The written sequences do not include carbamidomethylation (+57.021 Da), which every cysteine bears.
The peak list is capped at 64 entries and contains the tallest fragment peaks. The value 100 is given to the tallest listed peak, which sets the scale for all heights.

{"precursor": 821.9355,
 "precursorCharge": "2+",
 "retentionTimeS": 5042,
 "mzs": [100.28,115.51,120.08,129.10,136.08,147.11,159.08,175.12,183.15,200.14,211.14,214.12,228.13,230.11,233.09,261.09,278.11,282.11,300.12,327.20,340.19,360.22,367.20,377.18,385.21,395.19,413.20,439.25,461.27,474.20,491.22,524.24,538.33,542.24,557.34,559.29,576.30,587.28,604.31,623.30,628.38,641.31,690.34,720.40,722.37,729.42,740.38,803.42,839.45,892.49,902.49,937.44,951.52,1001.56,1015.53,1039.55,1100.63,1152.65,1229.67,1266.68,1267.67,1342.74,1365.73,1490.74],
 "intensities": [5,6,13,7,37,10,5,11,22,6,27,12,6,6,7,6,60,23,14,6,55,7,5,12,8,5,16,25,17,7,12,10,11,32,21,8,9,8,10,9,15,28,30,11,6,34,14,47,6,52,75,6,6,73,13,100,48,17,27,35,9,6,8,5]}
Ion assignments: y_1 +R 175.12, y_5 557.34, y_6 +A 628.38, y_7 +T 729.42, y_8 +Y 892.49, y_9 +F 1039.55, y_10 +I 1152.65, y_11 +N 1266.68, b_2 +YN 278.11, b_3 +V 377.18, b_4 +N 491.22, b_5 +I 604.31, b_2-NH3 261.09, b_4-NH3 474.20, b_5-NH3 587.28, internal VNI 327.20, imm. F 120.08, imm. Y 136.08
First choice: YNVNIFYTAPTAIR
Conf.: confident, 99%
Molecular formula: C77H115N19O21
Monoisotopic mass: 1641.8515 Da
Precursor error: +3.0 ppm
Cleavages seen: 9 of 13
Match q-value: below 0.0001
Looks chimeric with: DSPLEVVVINDTGGVK (2+), giving y_1 147.11, b_3 300.12, y_4 360.22, b_4 413.20, y_5 461.27, b_5 542.24, b_6 641.31, y_7 690.34, b_7 740.38, y_8 803.42, b_8 839.45, y_9 902.49, y_10 1001.56, y_11 1100.63, y_12 1229.67

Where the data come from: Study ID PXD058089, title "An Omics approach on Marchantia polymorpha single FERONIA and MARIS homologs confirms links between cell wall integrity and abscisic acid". Origin (species): Marchantia polymorpha. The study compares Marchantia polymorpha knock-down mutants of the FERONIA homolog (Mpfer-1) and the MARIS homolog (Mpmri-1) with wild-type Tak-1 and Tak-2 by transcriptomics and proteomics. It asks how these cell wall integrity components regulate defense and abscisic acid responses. Conditions of this sample: run type: fraction series; material: thallus with rhizoids; pooled conditions: Tak-1, Tak-2, Mpfer-1, Mpmri-1; extract: strong cation exchange fractionation; fraction: SCX fraction 8. Cleavage enzyme: trypsin. Instrument: Q Exactive Plus (fragmentation by HCD).